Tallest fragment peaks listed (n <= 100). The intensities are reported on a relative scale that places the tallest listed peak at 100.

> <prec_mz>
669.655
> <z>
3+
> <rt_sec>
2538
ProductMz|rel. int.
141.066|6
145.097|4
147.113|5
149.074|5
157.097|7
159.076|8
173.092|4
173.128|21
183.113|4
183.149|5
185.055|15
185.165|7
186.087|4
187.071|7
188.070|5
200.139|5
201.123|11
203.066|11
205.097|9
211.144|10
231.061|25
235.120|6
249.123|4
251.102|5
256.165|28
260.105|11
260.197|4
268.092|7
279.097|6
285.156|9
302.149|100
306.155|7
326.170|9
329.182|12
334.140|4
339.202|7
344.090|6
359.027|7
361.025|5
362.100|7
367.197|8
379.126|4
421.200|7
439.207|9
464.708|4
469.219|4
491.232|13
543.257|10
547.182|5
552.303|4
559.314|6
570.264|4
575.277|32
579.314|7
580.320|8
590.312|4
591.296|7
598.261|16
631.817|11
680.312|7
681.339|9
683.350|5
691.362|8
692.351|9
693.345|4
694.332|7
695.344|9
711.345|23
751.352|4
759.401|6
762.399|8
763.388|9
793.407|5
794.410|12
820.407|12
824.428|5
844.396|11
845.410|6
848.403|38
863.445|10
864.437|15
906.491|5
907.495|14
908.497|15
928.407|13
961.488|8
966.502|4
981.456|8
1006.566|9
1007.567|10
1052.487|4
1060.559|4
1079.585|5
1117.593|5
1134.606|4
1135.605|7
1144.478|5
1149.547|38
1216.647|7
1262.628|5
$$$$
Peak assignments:
205.10  y1
302.15  y2
439.21  y3
681.34  y5
844.40  y6
981.46  y7
491.23  y7(2+)
1052.49  y8
1149.55  y9
575.28  y9(2+)
1262.63  y10
631.82  y10(2+)
759.40  y13(2+)
231.06  b2
362.10  b3
547.18  b5
421.20  y3-H2O
344.09  b3-H2O
203.07  a2
256.17  int GVV
285.16  int QGV
306.16  int PAH
469.22  int PAHY
543.26  int HYEI
598.26  int PAHYE
711.35  int PAHYEI
Likeliest peptide: DDMQGVVLPAHYEIHPW
Certainty: almost certain
Modified residues: none
Formula: C92H131N23O26S
Intensity explained: 42%
Bonds covered: 13 of 16
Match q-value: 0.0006
Protein: Larval serum protein 2 (Lsp2, Q24388)
Location: 152-168
Organism: Drosophila melanogaster
Measured neutral mass: 2005.943 Da

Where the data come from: The sample is from Drosophila melanogaster. Sample conditions: material: larval hemolymph; genotype: fat body Mgat2-V5-TurboID (Golgi-targeted); treatment: wing disc ablation. Protein digestion was performed with trypsin. Spectra were acquired by HCD fragmentation; the instrument was Q Exactive.